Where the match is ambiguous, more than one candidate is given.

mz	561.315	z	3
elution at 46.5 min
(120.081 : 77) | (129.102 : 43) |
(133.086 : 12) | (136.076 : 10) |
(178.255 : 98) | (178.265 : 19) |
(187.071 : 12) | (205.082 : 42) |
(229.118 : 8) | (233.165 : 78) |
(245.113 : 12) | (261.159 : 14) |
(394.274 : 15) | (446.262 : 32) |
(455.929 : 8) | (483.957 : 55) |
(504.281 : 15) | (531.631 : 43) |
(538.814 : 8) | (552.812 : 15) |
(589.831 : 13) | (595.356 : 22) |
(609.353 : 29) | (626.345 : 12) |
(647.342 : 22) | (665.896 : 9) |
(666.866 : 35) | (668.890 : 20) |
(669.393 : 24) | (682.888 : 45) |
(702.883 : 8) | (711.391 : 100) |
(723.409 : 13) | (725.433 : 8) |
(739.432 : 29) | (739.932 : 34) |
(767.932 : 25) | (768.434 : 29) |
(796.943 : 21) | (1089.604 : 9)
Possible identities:
1) FLKDFSTKRQIIDA	99%
Formula: C77H124N20O22
Explained intensity: 52%
Taxon: Homo sapiens
Measured neutral mass: 1680.923 Da
Residues whose order the peaks leave open: F5-Q10
Annotated peaks: imm. F 120.081 | y2-18 187.071 | y2 205.082 | int(ID) 229.118 | a2 233.165 | b2 261.159 | b4 504.281 | y10(2+) 589.831 | b10(2+) 626.345 | y11(2+) 647.342 | b11(2+) 682.888 | y12-17(2+) 702.883 | y12(2+) 711.391 | b12(2+) 739.432 | b12(2+)+i 739.932 | y13(2+) 767.932 | y13(2+)+i 768.434 | b13(2+) 796.943

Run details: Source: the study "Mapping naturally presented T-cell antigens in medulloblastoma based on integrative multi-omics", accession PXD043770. The sample originates from Homo sapiens. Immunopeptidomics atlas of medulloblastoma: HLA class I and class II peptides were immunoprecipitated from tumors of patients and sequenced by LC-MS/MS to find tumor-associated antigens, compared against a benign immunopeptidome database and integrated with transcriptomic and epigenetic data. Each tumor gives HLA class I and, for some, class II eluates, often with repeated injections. Recorded for this sample: material: brain tumor tissue; clinical group: medulloblastoma; extract: HLA class II immunoprecipitation (Tü39 and L243). The peptides under study were measured in the absence of a protease digestion step. For these measurements the instrument was Orbitrap Fusion Lumos and fragmentation was done by HCD.